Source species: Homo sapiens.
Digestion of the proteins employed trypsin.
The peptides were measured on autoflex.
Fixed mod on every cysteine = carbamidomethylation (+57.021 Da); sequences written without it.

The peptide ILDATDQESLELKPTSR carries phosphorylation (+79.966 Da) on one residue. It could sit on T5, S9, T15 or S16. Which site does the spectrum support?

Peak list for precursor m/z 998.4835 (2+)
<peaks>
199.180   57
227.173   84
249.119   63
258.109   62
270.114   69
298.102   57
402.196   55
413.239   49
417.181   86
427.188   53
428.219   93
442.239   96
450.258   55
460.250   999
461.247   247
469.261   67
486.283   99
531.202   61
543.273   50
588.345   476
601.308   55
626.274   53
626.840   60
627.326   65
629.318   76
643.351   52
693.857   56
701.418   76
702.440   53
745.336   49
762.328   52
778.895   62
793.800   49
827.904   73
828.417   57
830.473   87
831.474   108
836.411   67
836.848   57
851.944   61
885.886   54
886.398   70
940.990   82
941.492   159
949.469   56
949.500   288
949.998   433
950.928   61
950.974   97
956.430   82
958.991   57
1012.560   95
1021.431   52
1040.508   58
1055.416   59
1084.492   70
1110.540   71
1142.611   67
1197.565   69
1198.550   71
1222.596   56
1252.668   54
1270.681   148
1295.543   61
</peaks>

For b_6 at 629.318, b_8 at 886.398 and y_9 at 1110.540, S9 gives a match and placement on T5 gives none. With the modification on S9 there is a fit to y_4 at 460.250, y_5 at 588.345 and y_7 at 830.473; with it on T15 there is not. The site that agrees with y_4 at 460.250, y_5 at 588.345 and y_7 at 830.473 is S9 and not S16. S9 is the modified position, so the peptide reads ILDATDQES[Phospho]LELKPTSR.

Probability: 0.95
Peak identities:
a_2	199.180
b_2	227.173
internal QE	258.109
b_4	413.239
y_4-H2O	442.239
y_4	460.250
y_5	588.345
b_6	629.318
y_6	701.418
y_14-H3PO4^2+	778.895
y_14^2+	827.904
y_7	830.473
y_15-H3PO4^2+	836.411
b_8	886.398
p-H3PO4^2+	949.500
p-H3PO4^2+ M+1	949.998
y_9-H3PO4	1012.560
y_9	1110.540
b_11-H3PO4	1197.565
b_11	1295.543